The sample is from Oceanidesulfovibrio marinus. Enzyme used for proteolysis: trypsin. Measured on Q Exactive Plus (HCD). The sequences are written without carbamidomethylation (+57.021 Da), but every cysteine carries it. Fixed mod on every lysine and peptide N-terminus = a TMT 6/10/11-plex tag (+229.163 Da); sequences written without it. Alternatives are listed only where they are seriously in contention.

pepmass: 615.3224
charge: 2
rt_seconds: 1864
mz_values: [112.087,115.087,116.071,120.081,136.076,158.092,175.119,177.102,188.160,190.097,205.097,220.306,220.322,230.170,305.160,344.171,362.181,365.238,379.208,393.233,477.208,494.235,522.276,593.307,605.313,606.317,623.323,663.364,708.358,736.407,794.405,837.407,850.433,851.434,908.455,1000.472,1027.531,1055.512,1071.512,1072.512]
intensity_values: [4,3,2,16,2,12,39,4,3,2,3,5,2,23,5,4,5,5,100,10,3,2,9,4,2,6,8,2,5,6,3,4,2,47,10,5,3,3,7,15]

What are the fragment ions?
- 379.208: y3
- 851.434: b5
- 175.119: y1
- 230.170: cleaved tag
- 120.081: immonium F
- 158.092: y1-NH3
- 908.455: b6
- 393.233: b1
- 522.276: b2
- 623.323: b3
- 736.407: b4
- 606.317: p-H2O^2
- 362.181: y3-NH3
- 305.160: y2-NH3
- 365.238: a1
- 837.407: y7
- 112.087: immonium R-NH3
- 177.102: int. GF-CO
- 205.097: int. GF
- 477.208: y4-NH3
- 136.076: immonium Y
- 605.313: b3-H2O
- 494.235: y4

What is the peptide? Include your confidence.
YETLDGFR, probability 99%

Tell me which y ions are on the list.
y1, y3, y4 and y7.

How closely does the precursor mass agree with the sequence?
Calculated m/z: 615.3218; error: +0.9 ppm.

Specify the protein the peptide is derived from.
Outer membrane lipoprotein carrier protein LolA (E8L03_03775, A0ABX6NCY0), residues 47 to 54 (shared; other genes: 1).

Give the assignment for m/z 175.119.
Ion: y1. m/z: 175.119. Corresponds to the last residue (R), charge 1+.